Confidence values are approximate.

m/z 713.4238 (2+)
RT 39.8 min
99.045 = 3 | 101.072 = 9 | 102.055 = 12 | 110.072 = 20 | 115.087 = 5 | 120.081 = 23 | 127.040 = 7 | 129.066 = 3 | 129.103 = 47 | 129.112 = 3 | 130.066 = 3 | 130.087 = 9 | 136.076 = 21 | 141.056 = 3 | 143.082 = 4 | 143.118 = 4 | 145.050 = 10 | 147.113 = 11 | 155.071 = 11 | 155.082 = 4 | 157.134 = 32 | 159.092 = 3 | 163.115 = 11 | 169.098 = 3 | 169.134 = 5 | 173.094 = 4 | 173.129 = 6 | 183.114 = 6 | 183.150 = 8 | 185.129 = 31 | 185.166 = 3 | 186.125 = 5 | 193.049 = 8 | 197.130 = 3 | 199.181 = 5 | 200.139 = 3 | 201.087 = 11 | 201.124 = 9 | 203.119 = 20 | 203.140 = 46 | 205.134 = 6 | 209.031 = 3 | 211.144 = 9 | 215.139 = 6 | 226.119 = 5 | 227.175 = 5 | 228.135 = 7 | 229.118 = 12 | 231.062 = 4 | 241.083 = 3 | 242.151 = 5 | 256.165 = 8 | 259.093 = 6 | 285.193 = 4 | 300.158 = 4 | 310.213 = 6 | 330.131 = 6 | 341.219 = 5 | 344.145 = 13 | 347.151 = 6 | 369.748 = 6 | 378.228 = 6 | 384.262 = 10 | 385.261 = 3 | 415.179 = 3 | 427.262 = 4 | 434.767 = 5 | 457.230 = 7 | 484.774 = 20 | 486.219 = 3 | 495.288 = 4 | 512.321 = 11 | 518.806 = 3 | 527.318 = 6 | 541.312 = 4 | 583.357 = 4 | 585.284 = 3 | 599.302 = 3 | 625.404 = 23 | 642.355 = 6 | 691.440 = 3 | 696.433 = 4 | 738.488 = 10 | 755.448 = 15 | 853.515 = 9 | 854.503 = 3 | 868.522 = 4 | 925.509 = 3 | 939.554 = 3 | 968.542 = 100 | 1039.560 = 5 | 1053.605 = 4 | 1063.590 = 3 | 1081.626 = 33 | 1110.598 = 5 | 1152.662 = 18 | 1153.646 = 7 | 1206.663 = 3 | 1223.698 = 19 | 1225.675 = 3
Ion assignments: 203.140 (y2), 186.125 (b2), 285.193 (b3), 384.262 (b4), 512.321 (b5), 625.404 (b6), 738.488 (b7), 369.748 (b7 2+), 853.515 (b8), 427.262 (b8 2+), 968.542 (b9), 484.774 (b9 2+), 1081.626 (b10), 541.312 (b10 2+), 1152.662 (b11), 1223.698 (b12), 185.129 (y2-H2O), 256.165 (y3-H2O), 169.098 (b2-NH3), 495.288 (b5-NH3), 300.158 (int(DLA)), 341.219 (int(VQI)), 344.145 (int(LDD)), 457.230 (int(ILDD)), 101.072 (immonium Q)
Best candidate: KGVVQILDDLAALA
Confidence: confident
Modified residues: none; Elemental formula: C64H112N16O20; Theoretical neutral mass: 1424.8239 Da; Explained intensity: 43%; Protein match: Viral histone-like protein (hupB, A0A0K2GIF8); Protein positions: 23-36; Protein's organism: Nitrospira moscoviensis; Observed mass: 1424.833 Da

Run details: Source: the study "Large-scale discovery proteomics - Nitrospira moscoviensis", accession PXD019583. The sample was sourced from Nitrospira moscoviensis. Sample details: strain: M-1; genome: NZ_CP011801.1; material: cells; medium: NOB mineral salts medium with nitrite; setting: membrane bioreactor, steady state; extract: membrane protein fraction (DDM solubilised). Digestion: trypsin. Tandem mass spectra were obtained on Q Exactive.